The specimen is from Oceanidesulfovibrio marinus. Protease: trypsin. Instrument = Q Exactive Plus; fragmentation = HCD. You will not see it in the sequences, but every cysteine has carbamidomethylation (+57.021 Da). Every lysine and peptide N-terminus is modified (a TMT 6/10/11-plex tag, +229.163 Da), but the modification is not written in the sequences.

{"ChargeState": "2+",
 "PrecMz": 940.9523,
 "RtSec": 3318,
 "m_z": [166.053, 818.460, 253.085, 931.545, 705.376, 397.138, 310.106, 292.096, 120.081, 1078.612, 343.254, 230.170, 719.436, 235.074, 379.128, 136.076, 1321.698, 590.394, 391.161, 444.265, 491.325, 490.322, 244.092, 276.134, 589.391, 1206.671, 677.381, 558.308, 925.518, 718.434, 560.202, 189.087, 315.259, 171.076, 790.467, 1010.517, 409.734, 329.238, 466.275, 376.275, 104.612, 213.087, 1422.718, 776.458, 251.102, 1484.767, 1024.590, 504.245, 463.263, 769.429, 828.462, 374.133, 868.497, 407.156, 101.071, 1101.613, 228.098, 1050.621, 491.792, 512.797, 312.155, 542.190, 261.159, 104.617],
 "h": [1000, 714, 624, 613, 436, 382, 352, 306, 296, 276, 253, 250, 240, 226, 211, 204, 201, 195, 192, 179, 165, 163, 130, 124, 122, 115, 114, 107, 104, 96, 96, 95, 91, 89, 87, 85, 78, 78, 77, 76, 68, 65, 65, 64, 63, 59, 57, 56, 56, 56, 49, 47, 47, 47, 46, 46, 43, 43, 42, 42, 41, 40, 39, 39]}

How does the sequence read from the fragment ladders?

For the precursor at m/z 940.9523 in charge state 2+, the neutral mass is 1879.890 Da.

The y ladder begins at 19.018 (water plus a proton) and is read from the C-terminus:
y1 166.053: +147.035 = M(+15.99)
y2 253.085: +87.032 = S
y3 310.106: +57.021 = G
y4 397.138: +87.032 = S
y5 560.202: +163.064 = Y
MH+ exceeds the last y ion by 1320.70, corresponding to a gap, not read here

b ladder, starting at 1.007 for a proton, read from the N-terminus:
b1 329.238: +328.231 = V with the terminal +229.16
b2 444.265: +115.027 = D
b3 558.308: +114.043 = N
b4 705.376: +147.068 = F
b5 818.460: +113.084 = L/I
b6 931.545: +113.085 = L/I
b7 1078.612: +147.067 = F
b8 1206.671: +128.059 = Q
b9 1321.698: +115.027 = D
b10 1484.767: +163.069 = Y

So the match is VDNFILFQDYSGSM(ox), and its mass works out to 1879.887 Da. The mass differences alone cannot distinguish L from I.

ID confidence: 0.99
Peaks accounted for: 101.071 is imm Q; 120.081 is imm F; 136.076 is imm Y; 166.053 is y1; 189.087 is y2-CH4SO; 230.170 is whole tag; 235.074 is y2-H2O; 244.092 is internal QD; 251.102 is internal YS; 253.085 is y2; 261.159 is internal FI; 276.134 is internal FQ; 292.096 is y3-H2O; 310.106 is y3; 329.238 is b1; 379.128 is y4-H2O; 391.161 is internal FQD; 397.138 is y4; 407.156 is internal QDY; 444.265 is b2; 504.245 is internal LFQD; 542.190 is y5-H2O; 558.308 is b3; 560.202 is y5; 677.381 is a4; 705.376 is b4; 790.467 is a5; 818.460 is b5; 931.545 is b6; 1050.621 is a7; 1078.612 is b7; 1206.671 is b8; 1321.698 is b9; 1484.767 is b10